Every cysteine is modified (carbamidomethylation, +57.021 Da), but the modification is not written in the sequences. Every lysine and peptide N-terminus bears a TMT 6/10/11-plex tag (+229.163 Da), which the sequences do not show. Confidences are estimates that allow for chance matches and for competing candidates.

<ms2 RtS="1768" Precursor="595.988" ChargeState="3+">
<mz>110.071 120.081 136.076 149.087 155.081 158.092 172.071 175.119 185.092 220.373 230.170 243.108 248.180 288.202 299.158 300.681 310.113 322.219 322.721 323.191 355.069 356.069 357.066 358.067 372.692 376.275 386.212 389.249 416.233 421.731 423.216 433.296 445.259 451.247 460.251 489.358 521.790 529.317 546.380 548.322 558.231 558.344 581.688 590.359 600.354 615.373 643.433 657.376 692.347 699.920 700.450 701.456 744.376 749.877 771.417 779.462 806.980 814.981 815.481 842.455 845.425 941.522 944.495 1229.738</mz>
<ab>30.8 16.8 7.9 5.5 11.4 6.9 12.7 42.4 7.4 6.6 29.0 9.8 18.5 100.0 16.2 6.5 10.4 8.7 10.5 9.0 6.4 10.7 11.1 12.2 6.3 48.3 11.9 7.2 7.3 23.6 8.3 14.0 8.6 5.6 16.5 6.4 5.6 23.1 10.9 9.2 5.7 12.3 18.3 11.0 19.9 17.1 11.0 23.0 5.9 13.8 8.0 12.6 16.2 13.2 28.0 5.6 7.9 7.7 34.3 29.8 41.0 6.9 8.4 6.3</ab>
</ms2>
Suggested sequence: DALAGNAVTFHGDIR
P(correct): 0.99
Theoretical neutral mass: 1784.9372 Da; Explained intensity: 53%; Cleavages seen: 12 of 14; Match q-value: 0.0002
Explained peaks:
m/z 288.202: y2
m/z 175.119: y1
m/z 845.425: y7
m/z 110.071: immonium H
m/z 842.455: b7
m/z 230.170: intact tag
m/z 771.417: b6
m/z 529.317: b3
m/z 657.376: b5
m/z 600.354: b4
m/z 120.081: immonium F
m/z 460.251: y4
m/z 299.158: y5++
m/z 744.376: y6
m/z 749.877: b13++
m/z 172.071: GN internal
m/z 310.113: HGD internal
m/z 243.108: AGN internal
m/z 944.495: y8
m/z 423.216: y7++
m/z 416.233: b2
m/z 158.092: y1-NH3
m/z 941.522: b8
m/z 372.692: y6++

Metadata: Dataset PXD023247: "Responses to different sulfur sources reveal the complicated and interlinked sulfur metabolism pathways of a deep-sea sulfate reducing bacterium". The sample is from Oceanidesulfovibrio marinus. Sample details: run type: fraction series; strain: CS1; material: cells. The protease used was trypsin. Acquired on Q Exactive Plus with HCD.